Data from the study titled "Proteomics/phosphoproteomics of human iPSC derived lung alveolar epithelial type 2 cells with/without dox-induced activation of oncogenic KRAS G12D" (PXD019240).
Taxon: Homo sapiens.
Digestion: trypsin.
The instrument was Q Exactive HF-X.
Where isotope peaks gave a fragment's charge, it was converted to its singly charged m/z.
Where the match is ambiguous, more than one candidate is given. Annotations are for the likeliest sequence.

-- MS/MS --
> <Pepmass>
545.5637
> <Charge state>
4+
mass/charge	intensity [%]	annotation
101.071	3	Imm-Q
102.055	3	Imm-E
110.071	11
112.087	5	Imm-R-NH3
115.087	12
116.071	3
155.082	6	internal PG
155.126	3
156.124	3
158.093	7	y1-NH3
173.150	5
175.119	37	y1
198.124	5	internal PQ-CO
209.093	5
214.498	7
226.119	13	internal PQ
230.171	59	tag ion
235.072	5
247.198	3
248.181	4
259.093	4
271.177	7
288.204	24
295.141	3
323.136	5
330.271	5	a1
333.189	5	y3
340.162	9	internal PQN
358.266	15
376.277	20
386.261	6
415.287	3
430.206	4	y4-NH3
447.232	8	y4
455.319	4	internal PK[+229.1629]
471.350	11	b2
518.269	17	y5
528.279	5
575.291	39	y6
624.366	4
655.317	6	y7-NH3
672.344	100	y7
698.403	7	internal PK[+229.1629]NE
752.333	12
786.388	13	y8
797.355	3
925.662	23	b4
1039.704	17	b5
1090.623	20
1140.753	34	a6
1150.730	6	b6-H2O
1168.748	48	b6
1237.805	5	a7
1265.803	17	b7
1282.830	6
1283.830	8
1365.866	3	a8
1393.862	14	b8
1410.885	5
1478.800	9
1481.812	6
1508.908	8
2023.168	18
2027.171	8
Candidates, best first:
1. K[+229.1629]LPK[+229.1629]NEPQNPGANSAR (75%)
2. [+229.1629]-KLPK[+229.1629]NEPQNPGANSAR (20%)
Source protein: Ras-related protein Rab-5A (RAB5A, P20339) | Location: 180-195 | Protein's organism: Homo sapiens | Neutral mass: 2178.226 Da